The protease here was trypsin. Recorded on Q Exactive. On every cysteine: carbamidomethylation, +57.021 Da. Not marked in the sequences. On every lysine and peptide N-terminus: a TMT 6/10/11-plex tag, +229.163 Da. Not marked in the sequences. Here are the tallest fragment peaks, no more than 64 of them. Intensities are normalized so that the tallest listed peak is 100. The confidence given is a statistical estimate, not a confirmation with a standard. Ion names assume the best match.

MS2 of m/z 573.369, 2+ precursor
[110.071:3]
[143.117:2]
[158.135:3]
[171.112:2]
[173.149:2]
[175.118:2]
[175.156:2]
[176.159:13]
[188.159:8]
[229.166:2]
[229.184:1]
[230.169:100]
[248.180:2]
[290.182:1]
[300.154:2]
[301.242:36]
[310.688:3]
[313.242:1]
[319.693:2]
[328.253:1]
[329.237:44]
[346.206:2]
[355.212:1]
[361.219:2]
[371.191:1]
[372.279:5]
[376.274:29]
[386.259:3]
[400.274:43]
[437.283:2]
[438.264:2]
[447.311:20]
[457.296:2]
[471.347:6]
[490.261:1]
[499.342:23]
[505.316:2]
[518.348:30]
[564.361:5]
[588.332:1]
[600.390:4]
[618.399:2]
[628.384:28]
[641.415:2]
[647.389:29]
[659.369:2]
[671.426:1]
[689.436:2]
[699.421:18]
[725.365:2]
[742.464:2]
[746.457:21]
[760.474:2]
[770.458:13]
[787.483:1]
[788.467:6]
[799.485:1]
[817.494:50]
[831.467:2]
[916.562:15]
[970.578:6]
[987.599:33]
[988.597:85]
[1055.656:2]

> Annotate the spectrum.
376.274  y1 +K
447.311  y2 +A
518.348  y3 +A
647.389  y4 +E
746.457  y5 +V
817.494  y6 +A
329.237  b1 +V
400.274  b2 +A
499.342  b3 +V
628.384  b4 +E
699.421  b5 +A
770.458  b6 +A
799.485  y6-H2O
301.242  a1
372.279  a2
471.347  a3
600.390  a4
671.426  a5
742.464  a6
564.361  precursor-H2O 2+
143.117  int. AV-CO
171.112  int. AV
300.154  int. AVE
371.191  int. AVEA
230.169  intact tag

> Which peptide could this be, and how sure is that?
VAVEAAK
Chance of being right: 0.99
Alternatives: n/a

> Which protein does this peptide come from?
enoyl-CoA hydratase (NEMVEDRAFT_v1g189124, A7SF39), residues 251 to 257.

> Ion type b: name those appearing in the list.
b1, b2, b3, b4, b5 and b6.

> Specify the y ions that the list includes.
y1, y2, y3, y4, y5 and y6.

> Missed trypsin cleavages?
None.